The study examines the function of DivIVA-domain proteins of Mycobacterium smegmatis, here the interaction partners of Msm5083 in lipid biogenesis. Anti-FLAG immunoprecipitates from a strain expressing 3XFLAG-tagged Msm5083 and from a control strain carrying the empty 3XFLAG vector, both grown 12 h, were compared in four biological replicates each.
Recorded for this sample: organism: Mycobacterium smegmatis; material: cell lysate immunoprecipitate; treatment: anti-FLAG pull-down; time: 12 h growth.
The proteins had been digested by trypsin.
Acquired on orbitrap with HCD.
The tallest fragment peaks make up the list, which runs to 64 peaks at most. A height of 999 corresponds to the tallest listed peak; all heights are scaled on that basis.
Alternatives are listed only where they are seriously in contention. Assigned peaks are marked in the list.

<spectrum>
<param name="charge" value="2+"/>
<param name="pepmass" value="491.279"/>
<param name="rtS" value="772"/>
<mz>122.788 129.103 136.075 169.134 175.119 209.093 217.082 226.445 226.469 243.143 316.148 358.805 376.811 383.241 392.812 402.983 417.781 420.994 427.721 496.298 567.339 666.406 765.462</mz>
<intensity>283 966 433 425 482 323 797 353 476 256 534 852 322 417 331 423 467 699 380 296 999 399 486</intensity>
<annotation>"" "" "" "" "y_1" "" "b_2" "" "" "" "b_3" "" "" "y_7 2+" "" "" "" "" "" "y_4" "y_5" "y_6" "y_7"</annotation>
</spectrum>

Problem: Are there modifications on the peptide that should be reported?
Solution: No, nothing to report.

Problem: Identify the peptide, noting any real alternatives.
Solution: SEVVAHALR
Confidence: near certain